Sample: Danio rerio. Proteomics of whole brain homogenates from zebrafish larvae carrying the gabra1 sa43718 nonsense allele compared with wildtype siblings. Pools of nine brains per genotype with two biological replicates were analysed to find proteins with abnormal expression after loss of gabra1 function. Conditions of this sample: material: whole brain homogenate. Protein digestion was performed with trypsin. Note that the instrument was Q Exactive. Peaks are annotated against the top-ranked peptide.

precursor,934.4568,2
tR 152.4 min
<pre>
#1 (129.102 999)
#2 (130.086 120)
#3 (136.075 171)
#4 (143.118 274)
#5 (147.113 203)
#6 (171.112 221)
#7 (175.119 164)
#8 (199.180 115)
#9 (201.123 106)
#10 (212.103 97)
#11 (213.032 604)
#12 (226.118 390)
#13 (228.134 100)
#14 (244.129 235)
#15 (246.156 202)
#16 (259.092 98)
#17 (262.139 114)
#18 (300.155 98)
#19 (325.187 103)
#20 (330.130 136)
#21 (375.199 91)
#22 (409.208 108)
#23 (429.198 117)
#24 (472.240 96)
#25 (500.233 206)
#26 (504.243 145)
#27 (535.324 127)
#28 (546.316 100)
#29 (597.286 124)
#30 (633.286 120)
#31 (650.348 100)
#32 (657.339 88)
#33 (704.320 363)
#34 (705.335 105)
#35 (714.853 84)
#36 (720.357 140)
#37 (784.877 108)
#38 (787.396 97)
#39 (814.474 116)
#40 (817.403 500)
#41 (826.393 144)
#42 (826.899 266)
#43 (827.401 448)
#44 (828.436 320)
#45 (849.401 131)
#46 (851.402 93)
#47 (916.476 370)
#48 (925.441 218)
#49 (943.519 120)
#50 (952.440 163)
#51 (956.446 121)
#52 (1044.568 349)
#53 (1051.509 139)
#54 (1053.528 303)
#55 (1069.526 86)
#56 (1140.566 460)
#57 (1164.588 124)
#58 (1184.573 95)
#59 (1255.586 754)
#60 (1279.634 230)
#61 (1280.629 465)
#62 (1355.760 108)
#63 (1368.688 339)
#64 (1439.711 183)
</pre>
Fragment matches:
175.12  y1
246.16  y2
375.20  y3
504.24  y4
633.29  y5
704.32  y6
817.40  y7
916.48  y8
1053.53  y9
1140.57  y10
1255.59  y11
1368.69  y12
1439.71  y13
720.36  y13^2+
784.88  y14^2+
849.40  y15^2+
171.11  b2
300.16  b3
429.20  b4
500.23  b5
952.44  b9
1051.51  b10
1164.59  b11
143.12  a2
472.24  a5
925.44  p-H2O^2+
259.09  internal EE
330.13  internal EEA
ID: GIEEAIDSHVIAEEEAR
Conf.: very high
Mods: none; Formula: C78H126N22O31; Monoisotopic mass: 1866.8959 Da; Precursor error: +1.7 ppm; Share of listed intensity explained: 46%; Bond coverage: 15 of 16; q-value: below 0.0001; Organism: Danio rerio; Neutral mass: 1866.899 Da; Residues whose order the peaks leave open: G1-I2